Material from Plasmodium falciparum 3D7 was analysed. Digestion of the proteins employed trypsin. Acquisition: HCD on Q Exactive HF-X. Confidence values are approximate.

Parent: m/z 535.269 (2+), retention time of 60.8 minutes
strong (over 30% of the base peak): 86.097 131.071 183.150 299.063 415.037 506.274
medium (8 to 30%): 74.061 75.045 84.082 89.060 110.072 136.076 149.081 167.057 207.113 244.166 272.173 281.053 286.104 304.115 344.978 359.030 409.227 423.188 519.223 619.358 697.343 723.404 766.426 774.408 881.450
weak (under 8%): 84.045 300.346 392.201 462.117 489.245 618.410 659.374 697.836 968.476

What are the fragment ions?
74.061	a1
86.097	immonium L/I
286.104	b3-H2O
304.115	b3
489.245	y4-NH3
506.274	y4
619.358	y5
766.426	y6
881.450	y7
968.476	y8

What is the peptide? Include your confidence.
TSDFIPSFR
Confidence: firm, 99%
Other contenders: none in contention

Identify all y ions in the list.
y4, y5, y6, y7 and y8.

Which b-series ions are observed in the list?
b3.

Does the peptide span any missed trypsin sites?
Count: 0.

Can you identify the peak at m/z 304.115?
At m/z 304.115: b3, corresponding to the first 3 residues (TSD), charge 1+.